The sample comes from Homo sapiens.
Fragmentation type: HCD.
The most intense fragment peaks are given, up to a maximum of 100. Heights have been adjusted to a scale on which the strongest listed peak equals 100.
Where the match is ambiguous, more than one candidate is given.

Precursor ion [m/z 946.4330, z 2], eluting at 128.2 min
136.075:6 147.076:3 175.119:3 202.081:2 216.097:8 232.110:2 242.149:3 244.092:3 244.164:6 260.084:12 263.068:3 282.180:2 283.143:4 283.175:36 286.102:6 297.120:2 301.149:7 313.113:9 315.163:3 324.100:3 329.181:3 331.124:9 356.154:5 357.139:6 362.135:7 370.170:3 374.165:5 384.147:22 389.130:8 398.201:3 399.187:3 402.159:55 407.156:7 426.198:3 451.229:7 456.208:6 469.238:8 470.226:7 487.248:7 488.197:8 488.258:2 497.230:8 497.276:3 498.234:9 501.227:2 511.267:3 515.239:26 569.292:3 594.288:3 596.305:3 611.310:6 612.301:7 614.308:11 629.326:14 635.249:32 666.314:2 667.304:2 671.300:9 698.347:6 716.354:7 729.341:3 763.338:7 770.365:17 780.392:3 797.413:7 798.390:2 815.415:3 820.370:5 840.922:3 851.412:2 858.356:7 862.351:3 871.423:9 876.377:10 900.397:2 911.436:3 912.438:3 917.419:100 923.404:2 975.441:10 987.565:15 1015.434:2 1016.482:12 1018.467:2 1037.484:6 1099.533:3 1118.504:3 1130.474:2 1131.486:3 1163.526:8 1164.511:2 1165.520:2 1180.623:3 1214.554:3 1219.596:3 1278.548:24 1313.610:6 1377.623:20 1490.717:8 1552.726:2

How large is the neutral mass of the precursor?
Taking the proton mass 1.00728 off the m/z and then multiplying by 2 gives 1890.851 Da.

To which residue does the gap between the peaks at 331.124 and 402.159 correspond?
The peaks are 71.035 apart, matching alanine (A) with residue mass 71.037.

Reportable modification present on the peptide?
Yes. On the peptide: oxidation on M9 and carbamidomethylation on C16.

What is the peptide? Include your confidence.
SGDAAIVDM[Oxidation]VPGKPMC[Carbamidomethyl]VE
Match confidence: very strong, 99%

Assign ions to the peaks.
407.156 is y3 +C[Carbamidomethyl]VE; 635.249 is y5 +PM; 763.338 is y6 +K; 820.370 is y7 +G; 917.419 is y8 +P; 1016.482 is y9 +V; 1163.526 is y10 +M[Oxidation]; 1278.548 is y11 +D; 1377.623 is y12 +V; 1490.717 is y13 +I; 260.084 is b3 +SGD; 331.124 is b4 +A; 402.159 is b5 +A; 515.239 is b6 +I; 614.308 is b7 +V; 729.341 is b8 +D; 876.377 is b9 +M[Oxidation]; 975.441 is b10 +V; 900.397 is y8-NH3; 1214.554 is y11-CH4SO; 1313.610 is y12-CH4SO; 313.113 is b4-H2O; 384.147 is b5-H2O; 497.230 is b6-H2O; 596.305 is b7-H2O; 858.356 is b9-H2O; 374.165 is a5; 487.248 is a6; 244.092 is int. GDA; 263.068 is int. DM[Oxidation]; 283.175 is int. PGK; 362.135 is int. VDM[Oxidation]; 389.130 is int. PMC[Carbamidomethyl]; 488.197 is int. PMC[Carbamidomethyl]V; 511.267 is int. PGKPM; 671.300 is int. PGKPMC[Carbamidomethyl]